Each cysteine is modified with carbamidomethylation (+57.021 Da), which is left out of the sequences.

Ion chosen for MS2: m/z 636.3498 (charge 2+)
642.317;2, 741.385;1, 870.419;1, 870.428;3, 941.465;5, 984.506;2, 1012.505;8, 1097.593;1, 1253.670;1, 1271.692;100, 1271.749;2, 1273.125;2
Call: GALRDEVEAAIK
Estimated confidence: highly likely
PTMs: none
Calculated monoisotopic mass: 1270.6881 Da
Matched intensity: 94%
Backbone bonds with an ion: 5 of 11
Source protein: Polyribonucleotide nucleotidyltransferase (pnp, B2UNA9)
Location: 270-281
Protein's organism: Akkermansia muciniphila
Termini: one end was not made by the enzyme
Residues the ladder does not order: G1-E6, I11-K12
Fragment ions:
b6 642.32
b7 741.39
b8 870.43
b9 941.47
a10 984.51
b10 1012.51
precursor 1271.69

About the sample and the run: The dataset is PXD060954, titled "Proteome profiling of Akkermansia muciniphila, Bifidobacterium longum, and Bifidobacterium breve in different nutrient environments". Sample origin: Akkermansia muciniphila ATCC BAA-835. Sample conditions: strain: ATCC BAA-835; treatment: monoculture; medium: BHI base medium; material: cell pellet; time: 24 h. The digestion used trypsin. Spectra from timsTOF Pro.